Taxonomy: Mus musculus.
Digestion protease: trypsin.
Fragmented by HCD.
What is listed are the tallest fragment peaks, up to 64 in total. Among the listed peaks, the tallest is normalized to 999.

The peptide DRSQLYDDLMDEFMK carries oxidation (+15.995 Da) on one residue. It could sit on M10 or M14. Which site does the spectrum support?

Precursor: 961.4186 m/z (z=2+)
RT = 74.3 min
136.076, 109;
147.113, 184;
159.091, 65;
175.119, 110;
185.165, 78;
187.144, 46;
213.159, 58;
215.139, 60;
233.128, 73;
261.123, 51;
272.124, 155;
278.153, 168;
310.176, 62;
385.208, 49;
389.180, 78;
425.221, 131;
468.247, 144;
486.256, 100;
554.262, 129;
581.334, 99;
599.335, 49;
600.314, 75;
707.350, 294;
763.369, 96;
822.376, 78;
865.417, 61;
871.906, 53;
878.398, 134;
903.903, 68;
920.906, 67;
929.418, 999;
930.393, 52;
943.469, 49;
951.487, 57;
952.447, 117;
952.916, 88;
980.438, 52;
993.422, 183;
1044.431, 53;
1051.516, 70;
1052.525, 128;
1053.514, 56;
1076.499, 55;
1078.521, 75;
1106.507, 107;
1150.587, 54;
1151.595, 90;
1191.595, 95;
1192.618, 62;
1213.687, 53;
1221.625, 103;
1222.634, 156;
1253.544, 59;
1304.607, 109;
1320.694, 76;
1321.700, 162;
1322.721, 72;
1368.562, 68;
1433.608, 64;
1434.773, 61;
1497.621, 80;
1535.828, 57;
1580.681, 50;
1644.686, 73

ion(s): y2 at 278.153, y3 at 425.221 and y4 at 554.262 | fits: M10 | does not fit: M14. Assigned site M10: DRSQLYDDLM[+15.9949]DEFMK.

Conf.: 0.99
Fragment ions: 147.11 y1 | 278.15 y2 | 425.22 y3 | 554.26 y4 | 929.42 y7 | 1044.43 y8 | 903.90 y14++ | 600.31 b5 | 763.37 b6 | 878.40 b7 | 993.42 b8 | 1106.51 b9 | 1253.54 b10 | 1368.56 b11 | 1497.62 b12 | 1644.69 b13 | 261.12 y2-NH3 | 980.44 y8-CH4SO | 871.91 y14-CH4SO++ | 1433.61 b12-CH4SO | 1580.68 b13-CH4SO | 1078.52 a9 | 952.92 p-NH3++ | 136.08 immonium Y